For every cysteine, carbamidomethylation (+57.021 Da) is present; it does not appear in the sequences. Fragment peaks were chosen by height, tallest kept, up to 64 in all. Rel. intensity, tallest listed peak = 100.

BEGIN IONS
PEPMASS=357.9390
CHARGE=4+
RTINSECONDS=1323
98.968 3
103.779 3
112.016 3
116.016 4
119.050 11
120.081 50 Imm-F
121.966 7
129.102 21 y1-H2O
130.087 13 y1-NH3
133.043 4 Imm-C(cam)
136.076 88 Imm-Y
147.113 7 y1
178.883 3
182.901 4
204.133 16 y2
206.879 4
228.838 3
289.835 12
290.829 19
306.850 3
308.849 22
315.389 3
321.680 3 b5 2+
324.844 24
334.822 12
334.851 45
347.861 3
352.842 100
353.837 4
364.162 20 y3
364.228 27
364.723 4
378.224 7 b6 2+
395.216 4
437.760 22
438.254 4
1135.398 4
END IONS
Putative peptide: VKREEIFYCGK - 99%
PTMs: only the fixed ones; Theoretical neutral mass: 1427.7231 Da; Error: +2.6 ppm; Explained intensity: 39%; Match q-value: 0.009; Protein: Aldo-keto reductase family 1 member D1 (Akr1d1, P31210); Location: 76-86; Taxon: Rattus norvegicus; Observed mass: 1427.727 Da; Residues whose order the peaks leave open: V1-E5, F7-Y8

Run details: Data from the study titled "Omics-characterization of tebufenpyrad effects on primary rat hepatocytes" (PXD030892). The sample derives from Rattus norvegicus. Recorded for this sample: treatment: vehicle (DMSO); dose: 0 µM (1% DMSO); time: 24 h. Cleavage enzyme: trypsin. Instrument for these spectra: Q Exactive.